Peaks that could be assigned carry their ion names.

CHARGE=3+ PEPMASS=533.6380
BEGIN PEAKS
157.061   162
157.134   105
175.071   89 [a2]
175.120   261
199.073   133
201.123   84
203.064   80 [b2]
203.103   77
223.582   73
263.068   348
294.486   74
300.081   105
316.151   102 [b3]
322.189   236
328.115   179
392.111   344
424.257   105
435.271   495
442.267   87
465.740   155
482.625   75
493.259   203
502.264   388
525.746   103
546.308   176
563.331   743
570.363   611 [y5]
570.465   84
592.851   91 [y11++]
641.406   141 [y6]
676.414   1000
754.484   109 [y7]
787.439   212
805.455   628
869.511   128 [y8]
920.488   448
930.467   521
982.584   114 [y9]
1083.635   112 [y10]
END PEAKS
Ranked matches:
  SDIVTTLDLAPPTKK (very strong)
Chemical formula: C71H123N17O24
Monoisotopic mass: 1597.8927 Da
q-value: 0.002
Protein match: Double-strand-break repair protein rad21 homolog (Rad21, Q61550)
Protein's organism: Mus musculus
Residues the ladder does not order: S1-D2, P11-K15

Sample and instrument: Derived from Mus musculus. Enzyme used for proteolysis: trypsin. Mass spectrometer: Orbitrap Exploris 480. Fragmentation method: HCD.